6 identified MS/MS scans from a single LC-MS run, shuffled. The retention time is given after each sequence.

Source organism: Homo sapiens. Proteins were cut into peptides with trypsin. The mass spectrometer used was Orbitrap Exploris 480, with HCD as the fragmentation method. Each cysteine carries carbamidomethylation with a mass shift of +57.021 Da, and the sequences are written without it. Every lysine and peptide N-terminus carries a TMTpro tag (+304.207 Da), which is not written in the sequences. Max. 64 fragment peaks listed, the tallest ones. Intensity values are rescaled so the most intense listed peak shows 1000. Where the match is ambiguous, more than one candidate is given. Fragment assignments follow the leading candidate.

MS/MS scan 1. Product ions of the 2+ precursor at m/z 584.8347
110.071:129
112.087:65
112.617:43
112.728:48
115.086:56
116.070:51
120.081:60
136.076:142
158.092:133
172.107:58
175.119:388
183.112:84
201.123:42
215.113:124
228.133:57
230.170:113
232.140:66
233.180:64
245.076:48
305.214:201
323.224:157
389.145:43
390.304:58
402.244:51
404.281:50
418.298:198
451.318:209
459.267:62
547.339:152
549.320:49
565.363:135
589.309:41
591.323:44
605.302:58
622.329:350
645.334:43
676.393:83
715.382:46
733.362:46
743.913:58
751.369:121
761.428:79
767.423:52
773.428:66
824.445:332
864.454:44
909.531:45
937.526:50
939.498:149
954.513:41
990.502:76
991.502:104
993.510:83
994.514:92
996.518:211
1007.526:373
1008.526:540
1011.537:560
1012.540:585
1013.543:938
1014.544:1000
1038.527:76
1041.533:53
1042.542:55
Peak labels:
y1	175.119
y2	232.140
y4	402.244
y5	459.267
y6	622.329
y7	751.369
b1	418.298
b2	547.339
b4	767.423
b5	824.445
b6	937.526
y1-NH3	158.092
y2-NH3	215.113
y6-NH3	605.302
y7-H2O	733.362
a1	390.304
a6	909.531
internal GGL	228.133
Imm-R-NH3	112.087
Imm-Y	136.076
whole tag	305.214
ID: LEYGGLGR
Confidence: 0.99
Lower-ranked matches: none found
Retention time: 59.3 min

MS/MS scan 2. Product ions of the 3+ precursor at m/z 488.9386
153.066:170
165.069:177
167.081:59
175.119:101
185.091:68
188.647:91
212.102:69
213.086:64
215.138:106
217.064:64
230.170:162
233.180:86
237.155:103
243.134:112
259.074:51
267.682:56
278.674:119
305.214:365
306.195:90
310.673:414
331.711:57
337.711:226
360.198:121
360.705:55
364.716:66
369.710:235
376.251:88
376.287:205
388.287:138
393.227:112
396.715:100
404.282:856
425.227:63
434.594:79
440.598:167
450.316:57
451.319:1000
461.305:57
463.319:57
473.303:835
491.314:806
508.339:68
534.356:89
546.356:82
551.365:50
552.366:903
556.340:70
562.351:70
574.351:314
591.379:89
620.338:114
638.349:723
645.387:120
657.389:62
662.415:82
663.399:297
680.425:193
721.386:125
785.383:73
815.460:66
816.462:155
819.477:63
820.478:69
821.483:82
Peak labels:
y1	451.319
y2	552.366
y3	680.425
b1	404.282
b2	491.314
b3	638.349
b4	785.383
y2-H2O	534.356
y2-H2O^2	267.682
y3-H2O	662.415
y3-NH3	663.399
y3-H2O^2	331.711
b2-H2O	473.303
b3-CH4SO	574.351
b3-H2O	620.338
b4-CH4SO	721.386
a1	376.287
a2	463.319
whole tag	305.214
ID: VSM[Oxidation]M[Oxidation]QTK
Confidence: 0.99
Lower-ranked matches: none found
Retention time: 32.3 min

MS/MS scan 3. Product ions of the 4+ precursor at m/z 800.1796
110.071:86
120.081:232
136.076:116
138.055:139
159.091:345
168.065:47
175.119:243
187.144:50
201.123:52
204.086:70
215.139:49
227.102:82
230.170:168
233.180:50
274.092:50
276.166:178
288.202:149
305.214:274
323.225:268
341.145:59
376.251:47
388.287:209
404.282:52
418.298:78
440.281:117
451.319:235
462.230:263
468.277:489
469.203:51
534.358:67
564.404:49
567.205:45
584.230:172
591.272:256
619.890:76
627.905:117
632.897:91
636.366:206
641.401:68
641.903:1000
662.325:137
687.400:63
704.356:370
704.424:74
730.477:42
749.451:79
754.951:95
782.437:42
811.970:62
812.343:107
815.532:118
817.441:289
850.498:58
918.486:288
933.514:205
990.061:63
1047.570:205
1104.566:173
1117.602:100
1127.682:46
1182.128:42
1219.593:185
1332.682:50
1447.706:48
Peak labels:
y1	175.119
y2	276.166
y4	462.230
y5	591.272
y6	704.356
y7	817.441
y8	918.486
y9	1104.566
y10	1219.593
y11	1332.682
y12	1447.706
b1	468.277
b3	636.366
b4	749.451
b5	850.498
b6^2	641.903
b8^2	754.951
b9^2	811.970
b11^2	933.514
b12^2	990.061
b13^2	1047.570
b6-H2O^2	632.897
b15-H2O^2	1182.128
a1	440.281
internal LT-CO	187.144
internal LT	215.139
internal PE	227.102
internal PEN	341.145
internal PENQ	469.203
internal TK	534.358
internal PENQD	584.230
internal PALTK	815.532
Imm-Y	136.076
Imm-W	159.091
whole tag	305.214
ID: YPALTKPENQDIDWTLLEGETR
Confidence: 0.99
Lower-ranked matches: none found
Retention time: 93.6 min

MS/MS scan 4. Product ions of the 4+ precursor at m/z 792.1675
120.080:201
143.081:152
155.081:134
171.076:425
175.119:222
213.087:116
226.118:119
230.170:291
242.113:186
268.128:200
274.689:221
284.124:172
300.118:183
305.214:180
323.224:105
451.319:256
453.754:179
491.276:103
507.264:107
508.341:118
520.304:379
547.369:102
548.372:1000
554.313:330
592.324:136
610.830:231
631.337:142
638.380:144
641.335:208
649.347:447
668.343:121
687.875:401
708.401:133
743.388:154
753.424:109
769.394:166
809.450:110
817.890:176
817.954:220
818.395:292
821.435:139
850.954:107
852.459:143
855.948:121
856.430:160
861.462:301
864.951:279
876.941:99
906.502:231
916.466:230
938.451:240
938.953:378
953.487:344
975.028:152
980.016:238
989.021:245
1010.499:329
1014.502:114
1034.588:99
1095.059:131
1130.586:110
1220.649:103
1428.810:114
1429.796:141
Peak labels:
y1	451.319
y2	548.372
y2^2	274.689
y3	708.401
y4	809.450
y5	906.502
y5^2	453.754
b2	520.304
b6^2	638.380
b8^2	753.424
b9^2	817.954
b10^2	861.462
b13^2	989.021
b15^2	1095.059
b16^2	1130.586
b10-H2O^2	852.459
b13-H2O^2	980.016
internal APD	284.124
whole tag	305.214
ID: SQPPEKTEESPSAPDAPTCPK
Confidence: 0.99
Lower-ranked matches: none found
Retention time: 50.7 min

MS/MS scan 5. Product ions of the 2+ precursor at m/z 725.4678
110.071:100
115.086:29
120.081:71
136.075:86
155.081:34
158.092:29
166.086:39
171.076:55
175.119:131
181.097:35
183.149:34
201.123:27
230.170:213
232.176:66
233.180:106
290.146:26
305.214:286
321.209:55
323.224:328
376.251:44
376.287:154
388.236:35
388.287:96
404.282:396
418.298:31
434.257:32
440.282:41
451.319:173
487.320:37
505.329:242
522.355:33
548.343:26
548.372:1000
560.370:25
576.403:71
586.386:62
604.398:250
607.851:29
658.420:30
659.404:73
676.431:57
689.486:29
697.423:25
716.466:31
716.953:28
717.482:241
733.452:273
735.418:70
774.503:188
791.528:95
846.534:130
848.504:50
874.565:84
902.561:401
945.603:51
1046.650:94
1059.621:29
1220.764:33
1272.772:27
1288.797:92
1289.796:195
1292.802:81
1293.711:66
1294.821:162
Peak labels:
y1	451.319
y2	548.372
y3	676.431
y4	733.452
y5	846.534
y6	945.603
y7	1046.650
b1	404.282
b2	505.329
b3	604.398
b4	717.482
b5	774.503
b6	902.561
y3-H2O	658.420
y3-NH3	659.404
b2-H2O	487.320
b3-H2O	586.386
a1	376.287
a3	576.403
a4	689.486
a6	874.565
p-H2O^2	716.466
p-NH3^2	716.953
internal TV	201.123
whole tag	305.214
ID: VTVLGQPK
Confidence: 0.99
Lower-ranked matches: none found
Retention time: 66.5 min

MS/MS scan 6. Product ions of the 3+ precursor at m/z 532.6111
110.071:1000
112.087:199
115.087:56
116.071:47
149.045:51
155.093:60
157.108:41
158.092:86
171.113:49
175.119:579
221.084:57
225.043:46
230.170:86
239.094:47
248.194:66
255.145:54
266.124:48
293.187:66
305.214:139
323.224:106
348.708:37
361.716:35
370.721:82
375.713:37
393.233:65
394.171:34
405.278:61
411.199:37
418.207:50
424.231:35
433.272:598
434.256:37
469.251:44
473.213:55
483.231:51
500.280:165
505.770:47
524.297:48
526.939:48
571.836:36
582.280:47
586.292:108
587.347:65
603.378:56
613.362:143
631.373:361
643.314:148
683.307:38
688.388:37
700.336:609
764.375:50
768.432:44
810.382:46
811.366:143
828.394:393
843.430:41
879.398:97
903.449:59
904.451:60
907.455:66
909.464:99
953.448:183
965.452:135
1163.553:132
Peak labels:
y1	175.119
y3	418.207
y5	586.292
y6	643.314
y7	700.336
y8	828.394
y9	965.452
y9^2	483.231
y11	1163.553
y11^2	582.280
b1	433.272
b3	631.373
b4	768.432
b7^2	505.770
y1-H2O	157.108
y1-NH3	158.092
y7-NH3	683.307
y8-H2O	810.382
y8-NH3	811.366
b3-H2O	613.362
b4-H2O^2	375.713
a1	405.278
a3	603.378
p-NH3^3	526.939
internal HQ	266.124
Imm-H	110.071
Imm-R-NH3	112.087
whole tag	305.214
ID: QPTHQGGPAQDR
Confidence: 0.99
Lower-ranked matches: none found
Retention time: 19.2 min